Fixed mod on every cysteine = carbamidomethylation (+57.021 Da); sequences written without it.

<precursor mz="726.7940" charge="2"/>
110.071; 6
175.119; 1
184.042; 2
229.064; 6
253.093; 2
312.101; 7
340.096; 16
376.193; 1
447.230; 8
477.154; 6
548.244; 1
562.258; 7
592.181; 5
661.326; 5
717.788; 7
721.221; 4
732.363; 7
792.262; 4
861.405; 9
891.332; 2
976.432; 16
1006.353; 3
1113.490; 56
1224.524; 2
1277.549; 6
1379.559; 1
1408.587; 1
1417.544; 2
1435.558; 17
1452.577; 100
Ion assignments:
175.119,y1
661.326,y5
732.363,y6
721.221,b6
792.262,b7
717.788,p-H2O^2
1452.577,p
Suggested sequence: (ac)-MGDEMDAM(ox)IPER
Match probability: 85%
Competing matches: none of these (15%)
Modified residues: acetylation on the N-terminus and oxidation on M8
Theoretical neutral mass: 1451.5731 Da
Cleavages seen: 3 of 11
Source protein: Nuclear pore complex protein Nup214 (NUP214, P35658)
Protein positions: 1-12

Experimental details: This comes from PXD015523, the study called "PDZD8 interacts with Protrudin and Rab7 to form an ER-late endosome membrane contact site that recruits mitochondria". Material from Homo sapiens was analysed. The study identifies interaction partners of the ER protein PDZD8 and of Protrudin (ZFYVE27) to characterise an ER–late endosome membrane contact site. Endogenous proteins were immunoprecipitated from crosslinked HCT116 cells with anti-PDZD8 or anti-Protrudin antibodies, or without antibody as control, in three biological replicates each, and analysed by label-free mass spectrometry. DSP-crosslinked HCT116 lysates; antibody pull-down on protein G magnetic beads, on-column trypsin digestion, C18 StageTips; 50 cm PepMap column, 140 min gradient, Q Exactive Plus, data-dependent top-10 HCD; MaxQuant/Andromeda peak lists. Sample details: strain: HCT116; material: cells; treatment: DSP crosslinking; extract: immunoprecipitation, on-bead tryptic digest. Protease for the digest: trypsin. Analysis was carried out on Q Exactive Plus. The software merged each recognised isotope cluster into one peak at charge 1.